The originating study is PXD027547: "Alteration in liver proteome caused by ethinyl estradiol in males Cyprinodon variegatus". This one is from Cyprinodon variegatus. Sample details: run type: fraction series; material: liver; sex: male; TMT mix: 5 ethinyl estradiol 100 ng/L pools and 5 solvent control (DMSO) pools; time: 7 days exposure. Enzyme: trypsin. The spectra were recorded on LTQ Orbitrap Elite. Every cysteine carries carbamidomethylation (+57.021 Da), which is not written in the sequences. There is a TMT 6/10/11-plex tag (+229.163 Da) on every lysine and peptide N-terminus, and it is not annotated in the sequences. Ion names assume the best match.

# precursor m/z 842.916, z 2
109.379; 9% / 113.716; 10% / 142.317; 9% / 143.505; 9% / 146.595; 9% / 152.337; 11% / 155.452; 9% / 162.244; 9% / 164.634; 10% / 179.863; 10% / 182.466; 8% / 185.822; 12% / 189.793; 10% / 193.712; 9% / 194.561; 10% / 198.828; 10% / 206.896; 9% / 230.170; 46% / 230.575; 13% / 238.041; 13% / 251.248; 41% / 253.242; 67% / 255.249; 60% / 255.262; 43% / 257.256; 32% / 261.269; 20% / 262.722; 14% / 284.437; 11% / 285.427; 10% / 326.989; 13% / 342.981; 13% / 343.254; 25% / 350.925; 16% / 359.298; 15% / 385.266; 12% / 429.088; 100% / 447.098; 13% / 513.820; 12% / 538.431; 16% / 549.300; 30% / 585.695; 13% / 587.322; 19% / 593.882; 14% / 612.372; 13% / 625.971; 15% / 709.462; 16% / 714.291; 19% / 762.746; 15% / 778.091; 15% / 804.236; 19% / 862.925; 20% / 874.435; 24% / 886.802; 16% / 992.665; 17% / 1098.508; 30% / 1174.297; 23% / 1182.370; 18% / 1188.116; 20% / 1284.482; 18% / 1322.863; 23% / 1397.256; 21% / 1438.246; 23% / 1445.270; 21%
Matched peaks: y5 = 549.30; y10 = 1098.51; b1 = 343.25; b3 = 587.32; b6 = 874.44; intact tag = 230.17
Proposed peptide: LEDGTEFDSSISR - probable, 90%
Modifications: only the fixed ones
Chemical formula: C68[13C]4H114N17[15N]O28
Matched intensity: 14%
Bond coverage: 4 of 12
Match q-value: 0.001
Source protein: peptidylprolyl isomerase (A0A3Q2CXS1)
Position in protein: 57-69
Species: Cyprinodon variegatus
Measured neutral mass: 1683.817 Da
Residues the ladder does not order: E2-D3, G4-E6, F7-D8, S9-R13